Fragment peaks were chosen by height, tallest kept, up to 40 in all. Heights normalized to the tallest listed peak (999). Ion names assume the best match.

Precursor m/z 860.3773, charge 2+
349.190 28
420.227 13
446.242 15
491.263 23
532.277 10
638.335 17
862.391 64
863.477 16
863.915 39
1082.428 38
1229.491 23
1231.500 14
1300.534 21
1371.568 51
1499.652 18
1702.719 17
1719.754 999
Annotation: 532.277 (y5); 1082.428 (y9); 1229.491 (y10 +F); 1300.534 (y11 +A); 1371.568 (y12 +A); 1499.652 (y13 +K); 349.190 (b2 +(cam)-YK); 420.227 (b3 +A); 491.263 (b4 +A); 638.335 (b5 +F); 1719.754 (p)
Peptide call: (cam)-YKAAFTEC(cam)C(cam)QAADK (0.35)
Observed mass: 1718.740 Da

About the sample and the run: The biological material was derived from Homo sapiens. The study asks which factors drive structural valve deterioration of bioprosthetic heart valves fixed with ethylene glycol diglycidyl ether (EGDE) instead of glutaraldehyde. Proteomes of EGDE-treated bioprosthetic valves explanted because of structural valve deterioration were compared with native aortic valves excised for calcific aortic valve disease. Peptides were generated by digestion with trypsin. Spectrometer: maXis.